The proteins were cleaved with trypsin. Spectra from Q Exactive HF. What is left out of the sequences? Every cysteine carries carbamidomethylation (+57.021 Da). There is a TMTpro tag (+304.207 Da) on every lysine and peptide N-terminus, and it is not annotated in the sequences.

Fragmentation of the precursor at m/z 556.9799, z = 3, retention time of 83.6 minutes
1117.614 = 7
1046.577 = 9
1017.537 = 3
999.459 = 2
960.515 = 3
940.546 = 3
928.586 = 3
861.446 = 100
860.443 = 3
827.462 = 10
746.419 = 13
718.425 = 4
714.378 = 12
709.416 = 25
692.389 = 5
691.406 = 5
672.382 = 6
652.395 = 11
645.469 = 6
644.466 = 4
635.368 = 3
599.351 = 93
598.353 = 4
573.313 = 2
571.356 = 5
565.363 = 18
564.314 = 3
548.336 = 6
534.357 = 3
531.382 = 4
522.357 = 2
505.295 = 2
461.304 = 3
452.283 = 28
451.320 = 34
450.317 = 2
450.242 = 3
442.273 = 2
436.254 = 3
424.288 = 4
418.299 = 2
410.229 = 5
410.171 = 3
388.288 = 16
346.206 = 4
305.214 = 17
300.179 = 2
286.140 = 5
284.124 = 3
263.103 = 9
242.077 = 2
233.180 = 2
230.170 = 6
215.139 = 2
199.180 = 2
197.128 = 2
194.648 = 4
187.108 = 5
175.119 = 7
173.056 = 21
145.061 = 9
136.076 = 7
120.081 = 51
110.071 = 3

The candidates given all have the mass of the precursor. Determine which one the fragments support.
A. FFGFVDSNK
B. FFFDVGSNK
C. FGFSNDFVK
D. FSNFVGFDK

Answer: B
Matched b and y ions per candidate: 6 for A, 10 for B, 2 for C and 2 for D.

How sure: 0.99
Peak labels: y1 at 451.32 | y2 at 565.36 | y3 at 652.40 | y4 at 709.42 | b1 at 452.28 | b2 at 599.35 | b3 at 746.42 | b4 at 861.45 | b5 at 960.52 | b6 at 1017.54 | y2-NH3 at 548.34 | y3-NH3 at 635.37 | y4-H2O at 691.41 | y4-NH3 at 692.39 | y4-H2O^2 at 346.21 | a1 at 424.29 | a2 at 571.36 | a3 at 718.43 | int GS at 145.06 | int FD at 263.10 | int FFD at 410.17 | imm(F) at 120.08 | tag ion at 305.21